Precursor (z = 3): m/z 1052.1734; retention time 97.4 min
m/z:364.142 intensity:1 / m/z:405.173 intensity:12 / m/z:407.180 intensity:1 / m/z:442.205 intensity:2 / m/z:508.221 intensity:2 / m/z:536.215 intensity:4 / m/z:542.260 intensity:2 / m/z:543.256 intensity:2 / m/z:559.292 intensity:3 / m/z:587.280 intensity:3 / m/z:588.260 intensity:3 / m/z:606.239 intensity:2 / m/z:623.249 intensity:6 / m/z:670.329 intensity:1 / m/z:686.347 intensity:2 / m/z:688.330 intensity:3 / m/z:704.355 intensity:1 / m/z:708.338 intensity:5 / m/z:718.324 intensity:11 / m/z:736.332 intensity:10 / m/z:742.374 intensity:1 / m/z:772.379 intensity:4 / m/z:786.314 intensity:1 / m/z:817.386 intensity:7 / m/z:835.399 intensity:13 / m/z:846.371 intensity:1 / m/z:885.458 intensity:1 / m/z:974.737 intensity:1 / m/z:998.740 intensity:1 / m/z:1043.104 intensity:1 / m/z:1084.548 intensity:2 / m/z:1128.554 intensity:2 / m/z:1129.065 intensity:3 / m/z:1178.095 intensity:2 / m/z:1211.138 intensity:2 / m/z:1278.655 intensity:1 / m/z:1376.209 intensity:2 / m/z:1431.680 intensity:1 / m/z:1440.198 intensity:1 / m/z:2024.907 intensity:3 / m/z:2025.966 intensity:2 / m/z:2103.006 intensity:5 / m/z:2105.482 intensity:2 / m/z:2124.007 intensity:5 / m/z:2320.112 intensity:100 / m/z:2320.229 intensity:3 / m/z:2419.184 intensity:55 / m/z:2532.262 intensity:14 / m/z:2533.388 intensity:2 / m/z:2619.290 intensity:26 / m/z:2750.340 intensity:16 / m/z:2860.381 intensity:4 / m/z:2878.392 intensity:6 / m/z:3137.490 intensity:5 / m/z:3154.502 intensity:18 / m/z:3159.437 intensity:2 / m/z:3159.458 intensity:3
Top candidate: FEQMSIVPVVYNYWDQAAQIALHM[Oxidation]ER, fairly high, 90%
PTMs: oxidation on M24
Formula: C143H212N36O41S2
Monoisotopic mass: 3153.5052 Da
Matched intensity: 83%
Bonds covered: 12 of 25
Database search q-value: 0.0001
Measured neutral mass: 3153.498 Da
Order not fixed by the main ion series: F1-E2, P8-V9, Y11-A17, A18-Q19, A21-L22, H23-R26
What each peak is: 405.173 b3 | 508.221 a4 | 536.215 b4 | 588.260 y4 | 623.249 b5 | 708.338 a6 | 718.324 b6-H2O | 736.332 b6 | 772.379 y6 | 817.386 b7-H2O | 835.399 b7 | 885.458 y7 | 1084.548 y9 | 2024.907 y16 | 2124.007 y17 | 2320.112 y19 | 2419.184 y20 | 2532.262 y21 | 2619.290 y22 | 2750.340 y23 | 2860.381 y24-H2O | 2878.392 y24 | 3154.502 prec

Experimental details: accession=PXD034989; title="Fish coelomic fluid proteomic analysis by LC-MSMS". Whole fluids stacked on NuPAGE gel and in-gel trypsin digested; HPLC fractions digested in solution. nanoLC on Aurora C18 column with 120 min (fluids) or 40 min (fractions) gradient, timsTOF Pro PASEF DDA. Cleaved with trypsin. The experiment used timsTOF Pro as its mass spectrometer.